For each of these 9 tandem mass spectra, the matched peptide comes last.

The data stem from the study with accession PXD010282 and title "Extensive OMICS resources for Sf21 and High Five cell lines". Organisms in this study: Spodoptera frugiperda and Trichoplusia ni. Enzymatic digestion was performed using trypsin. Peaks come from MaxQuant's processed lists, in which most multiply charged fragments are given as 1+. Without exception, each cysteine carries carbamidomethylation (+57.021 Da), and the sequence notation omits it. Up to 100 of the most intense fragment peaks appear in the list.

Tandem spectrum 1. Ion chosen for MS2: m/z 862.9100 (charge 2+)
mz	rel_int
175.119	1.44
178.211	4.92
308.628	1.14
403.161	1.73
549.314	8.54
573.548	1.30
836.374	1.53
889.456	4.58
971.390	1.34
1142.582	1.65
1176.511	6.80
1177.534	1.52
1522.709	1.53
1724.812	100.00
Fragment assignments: [(175.119, "y1"), (403.161, "b4"), (549.314, "y5"), (836.374, "b8"), (889.456, "y8"), (1142.582, "y11-NH3"), (1176.511, "b11"), (1724.812, "precursor")]
Assignment: [Gln->pyro-Glu]-QYAGYGGRPQDFAGVR
Probability: 90%

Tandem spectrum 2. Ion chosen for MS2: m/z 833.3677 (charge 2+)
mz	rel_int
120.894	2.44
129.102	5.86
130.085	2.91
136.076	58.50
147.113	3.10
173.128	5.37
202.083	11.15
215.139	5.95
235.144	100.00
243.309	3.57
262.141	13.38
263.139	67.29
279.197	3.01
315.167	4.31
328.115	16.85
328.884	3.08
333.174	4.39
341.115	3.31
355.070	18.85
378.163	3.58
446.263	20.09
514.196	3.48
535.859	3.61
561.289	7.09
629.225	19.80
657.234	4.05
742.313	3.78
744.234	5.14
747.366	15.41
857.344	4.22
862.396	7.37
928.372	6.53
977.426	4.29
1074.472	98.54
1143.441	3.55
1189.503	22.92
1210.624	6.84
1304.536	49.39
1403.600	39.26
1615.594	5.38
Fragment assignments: [(129.102, "y1-H2O"), (130.085, "y1-NH3"), (136.076, "immonium Y"), (147.113, "y1"), (235.144, "a2"), (262.141, "y2"), (263.139, "b2"), (315.167, "y3-H2O"), (328.115, "int. DDP"), (333.174, "y3"), (446.263, "y4"), (514.196, "int. PDDW"), (561.289, "y5"), (629.225, "int. PDDWD"), (747.366, "y6"), (862.396, "y7"), (977.426, "y8"), (1074.472, "y9"), (1189.503, "y10"), (1304.536, "y11"), (1403.600, "y12")]
Assignment: VYVDDPDDWDLADK
Probability: 99%

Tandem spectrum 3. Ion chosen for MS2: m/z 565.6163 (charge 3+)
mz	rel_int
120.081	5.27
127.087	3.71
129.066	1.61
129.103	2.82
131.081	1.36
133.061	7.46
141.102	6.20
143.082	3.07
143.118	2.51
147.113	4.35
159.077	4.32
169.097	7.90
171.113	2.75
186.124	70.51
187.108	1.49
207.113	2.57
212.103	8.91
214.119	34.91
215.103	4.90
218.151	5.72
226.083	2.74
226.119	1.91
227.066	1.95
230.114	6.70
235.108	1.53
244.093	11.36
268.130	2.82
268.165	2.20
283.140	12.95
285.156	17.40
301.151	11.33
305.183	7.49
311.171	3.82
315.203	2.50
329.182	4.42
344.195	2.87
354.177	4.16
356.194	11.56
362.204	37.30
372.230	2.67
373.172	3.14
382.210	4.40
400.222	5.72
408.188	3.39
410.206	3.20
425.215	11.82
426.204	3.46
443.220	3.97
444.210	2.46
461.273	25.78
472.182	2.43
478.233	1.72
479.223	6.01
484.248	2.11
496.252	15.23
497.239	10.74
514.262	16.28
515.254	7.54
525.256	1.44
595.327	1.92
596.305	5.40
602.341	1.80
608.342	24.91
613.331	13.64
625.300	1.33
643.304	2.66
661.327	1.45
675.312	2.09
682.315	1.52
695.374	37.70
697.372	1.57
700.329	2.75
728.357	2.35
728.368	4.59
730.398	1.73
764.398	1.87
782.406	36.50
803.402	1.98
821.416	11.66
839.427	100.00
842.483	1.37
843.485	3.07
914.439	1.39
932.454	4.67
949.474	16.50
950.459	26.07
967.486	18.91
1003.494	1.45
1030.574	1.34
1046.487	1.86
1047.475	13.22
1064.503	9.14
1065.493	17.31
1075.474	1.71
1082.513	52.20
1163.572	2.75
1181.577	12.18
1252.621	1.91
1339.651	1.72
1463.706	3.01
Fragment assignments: [(120.081, "immonium F"), (129.103, "y1-H2O"), (131.081, "int. AS-CO"), (143.082, "int. AA"), (143.118, "int. VA-CO"), (147.113, "y1"), (159.077, "int. AS"), (171.113, "int. VA"), (186.124, "a2"), (187.108, "int. VD-CO"), (207.113, "int. SF-CO"), (212.103, "int. AAS-H2O"), (214.119, "b2"), (215.103, "int. VD"), (218.151, "y2"), (230.114, "int. AAS"), (235.108, "int. SF"), (244.093, "int. DQ"), (268.130, "b3-NH3"), (285.156, "b3"), (301.151, "int. AASA"), (305.183, "y3"), (329.182, "int. VAAS"), (344.195, "y4-H2O"), (356.194, "b4"), (362.204, "y4"), (373.172, "int. SAVD"), (425.215, "b5-H2O"), (426.204, "b5-NH3"), (461.273, "y5"), (484.248, "y10²⁺"), (496.252, "b6-H2O"), (497.239, "b6-NH3"), (514.262, "b6"), (595.327, "b7-H2O"), (596.305, "b7-NH3"), (608.342, "y6"), (613.331, "b7"), (661.327, "y14-H2O²⁺"), (695.374, "y7"), (728.357, "b8"), (764.398, "y8-H2O"), (782.406, "y8"), (821.416, "y9-H2O"), (839.427, "y9"), (949.474, "y10-H2O"), (950.459, "y10-NH3"), (967.486, "y10"), (1064.503, "y11-H2O"), (1065.493, "y11-NH3"), (1082.513, "y11"), (1163.572, "y12-H2O"), (1181.577, "y12"), (1252.621, "y13"), (1339.651, "y14"), (1463.706, "y16-H2O")]
Assignment: NVAASAVDQGSSFVGSAK
Probability: 99%

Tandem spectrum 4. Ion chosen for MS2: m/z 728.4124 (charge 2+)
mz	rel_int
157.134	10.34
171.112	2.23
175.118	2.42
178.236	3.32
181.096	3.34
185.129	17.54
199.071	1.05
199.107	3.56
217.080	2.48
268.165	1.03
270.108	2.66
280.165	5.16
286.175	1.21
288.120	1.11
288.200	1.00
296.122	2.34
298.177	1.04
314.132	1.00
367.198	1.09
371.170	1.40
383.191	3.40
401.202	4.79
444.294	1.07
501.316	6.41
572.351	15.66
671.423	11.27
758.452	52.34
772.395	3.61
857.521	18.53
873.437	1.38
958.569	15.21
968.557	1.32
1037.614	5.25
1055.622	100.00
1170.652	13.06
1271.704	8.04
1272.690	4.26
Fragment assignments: [(157.134, "a2"), (171.112, "int. VA"), (175.118, "y1"), (181.096, "int. PT-H2O"), (185.129, "b2"), (199.071, "int. TD-H2O"), (199.107, "int. PT"), (217.080, "int. TD"), (268.165, "b3-H2O"), (270.108, "int. ATD-H2O"), (280.165, "int. PTV-H2O"), (286.175, "b3"), (288.120, "int. ATD"), (288.200, "y2"), (298.177, "int. PTV"), (383.191, "b4-H2O"), (401.202, "b4"), (444.294, "y4"), (501.316, "y5"), (572.351, "y6"), (671.423, "y7"), (758.452, "y8"), (857.521, "y9"), (958.569, "y10"), (1037.614, "y11-H2O"), (1055.622, "y11"), (1170.652, "y12"), (1271.704, "y13")]
Assignment: LATDPTVSVAGGVLR
Probability: 99%

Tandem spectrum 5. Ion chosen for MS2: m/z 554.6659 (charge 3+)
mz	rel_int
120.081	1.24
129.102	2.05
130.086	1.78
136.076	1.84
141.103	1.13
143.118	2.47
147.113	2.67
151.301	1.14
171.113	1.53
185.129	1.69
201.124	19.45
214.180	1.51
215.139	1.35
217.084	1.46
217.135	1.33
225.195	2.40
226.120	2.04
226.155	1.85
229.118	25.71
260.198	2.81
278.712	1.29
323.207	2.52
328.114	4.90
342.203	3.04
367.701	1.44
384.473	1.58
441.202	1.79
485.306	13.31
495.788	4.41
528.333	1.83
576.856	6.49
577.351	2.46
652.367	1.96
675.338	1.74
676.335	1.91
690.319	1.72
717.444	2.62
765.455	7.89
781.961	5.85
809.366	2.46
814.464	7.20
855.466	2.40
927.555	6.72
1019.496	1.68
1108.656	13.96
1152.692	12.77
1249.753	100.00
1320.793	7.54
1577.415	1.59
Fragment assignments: [(129.102, "y1-H2O"), (130.086, "y1-NH3"), (147.113, "y1"), (185.129, "int. LA"), (201.124, "a2"), (217.084, "int. SE"), (226.120, "int. PQ"), (226.155, "int. PK"), (229.118, "b2"), (260.198, "y2"), (323.207, "int. PPK"), (342.203, "b3"), (485.306, "y4"), (528.333, "y9²⁺"), (576.856, "y10²⁺"), (652.367, "int. PPKLSE"), (717.444, "y13²⁺"), (781.961, "y14²⁺"), (814.464, "y7"), (927.555, "y8"), (1152.692, "y10"), (1249.753, "y11"), (1320.793, "y12")]
Assignment: VELAPPKLSEIPQIK
Probability: 99%

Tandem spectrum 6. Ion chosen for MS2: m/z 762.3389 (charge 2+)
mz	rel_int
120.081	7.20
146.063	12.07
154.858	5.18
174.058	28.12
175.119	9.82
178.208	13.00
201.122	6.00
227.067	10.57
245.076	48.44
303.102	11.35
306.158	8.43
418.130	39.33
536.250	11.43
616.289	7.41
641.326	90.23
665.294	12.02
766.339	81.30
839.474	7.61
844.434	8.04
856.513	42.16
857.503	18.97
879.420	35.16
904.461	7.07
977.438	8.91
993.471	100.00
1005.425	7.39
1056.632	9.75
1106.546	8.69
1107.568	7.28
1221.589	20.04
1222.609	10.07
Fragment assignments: [(146.063, "a1"), (174.058, "b1"), (175.119, "y1"), (227.067, "int. ED-H2O"), (245.076, "int. ED"), (303.102, "b2"), (306.158, "y2"), (418.130, "b3"), (536.250, "y4"), (665.294, "y5"), (766.339, "y6"), (879.420, "y7"), (993.471, "y8"), (1106.546, "y9"), (1221.589, "y10")]
Assignment: [Acetyl]-MEDLNLTETEMR
Probability: 99%

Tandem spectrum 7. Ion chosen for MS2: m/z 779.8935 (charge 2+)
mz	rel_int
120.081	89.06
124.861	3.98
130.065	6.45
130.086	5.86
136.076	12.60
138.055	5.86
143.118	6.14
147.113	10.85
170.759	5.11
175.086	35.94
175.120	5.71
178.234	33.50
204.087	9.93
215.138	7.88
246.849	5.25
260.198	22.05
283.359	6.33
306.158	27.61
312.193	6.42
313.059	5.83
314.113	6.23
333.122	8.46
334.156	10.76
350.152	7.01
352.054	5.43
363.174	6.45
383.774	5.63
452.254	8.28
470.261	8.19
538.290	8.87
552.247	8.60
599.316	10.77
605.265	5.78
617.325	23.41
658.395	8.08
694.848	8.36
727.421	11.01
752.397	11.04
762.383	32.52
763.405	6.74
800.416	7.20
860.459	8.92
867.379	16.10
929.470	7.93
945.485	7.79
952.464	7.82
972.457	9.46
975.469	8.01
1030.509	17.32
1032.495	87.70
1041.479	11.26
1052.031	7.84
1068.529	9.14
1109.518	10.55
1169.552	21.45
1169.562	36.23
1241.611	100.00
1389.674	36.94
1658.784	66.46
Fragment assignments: [(120.081, "immonium F"), (130.086, "y1-NH3"), (136.076, "immonium Y"), (143.118, "a2"), (147.113, "y1"), (260.198, "y2"), (538.290, "y4"), (694.848, "y11²⁺"), (800.416, "y6"), (929.470, "y7"), (1030.509, "y8"), (1241.611, "y10")]
Assignment: GLFPNTEYVYDLK
Probability: 99%

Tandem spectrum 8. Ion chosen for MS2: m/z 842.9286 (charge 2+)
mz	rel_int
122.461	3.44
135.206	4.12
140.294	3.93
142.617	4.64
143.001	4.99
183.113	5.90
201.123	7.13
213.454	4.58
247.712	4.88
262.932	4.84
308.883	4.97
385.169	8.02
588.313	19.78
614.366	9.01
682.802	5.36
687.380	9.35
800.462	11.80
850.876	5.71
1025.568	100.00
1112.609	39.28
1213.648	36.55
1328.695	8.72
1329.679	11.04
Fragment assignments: [(201.123, "a2"), (588.313, "y5"), (687.380, "y6"), (800.462, "y7"), (1025.568, "y9"), (1112.609, "y10"), (1213.648, "y11"), (1328.695, "y12")]
Assignment: EVQDTSPQLVENGLR
Probability: 99%

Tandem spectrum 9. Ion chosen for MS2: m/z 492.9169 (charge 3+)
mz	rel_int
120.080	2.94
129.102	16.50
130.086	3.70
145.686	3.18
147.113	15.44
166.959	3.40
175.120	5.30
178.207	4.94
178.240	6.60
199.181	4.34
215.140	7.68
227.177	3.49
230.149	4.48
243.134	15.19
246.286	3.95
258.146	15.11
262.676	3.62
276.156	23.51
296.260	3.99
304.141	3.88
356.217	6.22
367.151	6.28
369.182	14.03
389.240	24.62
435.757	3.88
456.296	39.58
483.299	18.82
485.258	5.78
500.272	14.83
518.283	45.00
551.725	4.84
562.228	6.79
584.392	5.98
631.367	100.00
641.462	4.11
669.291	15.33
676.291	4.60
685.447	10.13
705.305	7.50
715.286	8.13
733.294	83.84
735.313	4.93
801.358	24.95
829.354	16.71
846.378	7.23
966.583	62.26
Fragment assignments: [(129.102, "y1-H2O"), (130.086, "y1-NH3"), (147.113, "y1"), (199.181, "int. II-CO"), (215.140, "int. IE-CO"), (227.177, "int. II"), (243.134, "int. IE"), (258.146, "y2-H2O"), (276.156, "y2"), (304.141, "b2"), (356.217, "int. IIE"), (367.151, "b6²⁺"), (389.240, "y3"), (485.258, "int. IEIE"), (500.272, "y4-H2O"), (518.283, "y4"), (562.228, "b4"), (631.367, "y5"), (669.291, "b6-CH4SO"), (715.286, "b6-H2O"), (733.294, "b6"), (829.354, "b7-NH3"), (846.378, "b7")]
Assignment: M[Oxidation]REENGIIEIEK
Probability: 99%